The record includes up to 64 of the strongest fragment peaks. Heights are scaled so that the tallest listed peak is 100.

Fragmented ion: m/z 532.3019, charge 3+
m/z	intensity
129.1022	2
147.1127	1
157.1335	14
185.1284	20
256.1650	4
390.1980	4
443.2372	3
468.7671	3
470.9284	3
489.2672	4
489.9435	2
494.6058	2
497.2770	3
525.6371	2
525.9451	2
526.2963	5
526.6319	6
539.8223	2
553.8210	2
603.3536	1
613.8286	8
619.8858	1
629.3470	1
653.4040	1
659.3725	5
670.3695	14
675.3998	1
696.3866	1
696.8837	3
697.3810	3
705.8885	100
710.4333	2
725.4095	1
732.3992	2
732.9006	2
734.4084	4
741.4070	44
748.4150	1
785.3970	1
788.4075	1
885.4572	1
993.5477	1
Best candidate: LAALRQGPEGLVGADK (very high, 99%)
Mods: none; Elemental formula: C69H119N21O22; Calculated mass: 1593.8839 Da; Share of listed intensity explained: 93%; Residues whose order the peaks leave open: R5-Q6, G13-D15
What each peak is: 129.1022 [y1-H2O], 147.1127 [y1], 157.1335 [a2], 185.1284 [b2], 256.1650 [b3], 390.1980 [y4], 443.2372 [y9++], 468.7671 [b9++], 470.9284 [y14+++], 489.2672 [y5], 494.6058 [y15+++], 497.2770 [b10++], 526.2963 [precursor-H2O+++], 526.6319 [precursor-NH3+++], 553.8210 [b11++], 603.3536 [b12++], 613.8286 [y12++], 653.4040 [b6], 659.3725 [y7], 670.3695 [y13++], 696.8837 [y14-H2O++], 697.3810 [y14-NH3++], 705.8885 [y14++], 710.4333 [b7], 732.3992 [y15-H2O++], 732.9006 [y15-NH3++], 741.4070 [y15++], 788.4075 [y8], 993.5477 [b10]

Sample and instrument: Conditions of this sample: run type: standard. Which fragmentation method? HCD. Sample: chemically synthesised peptides.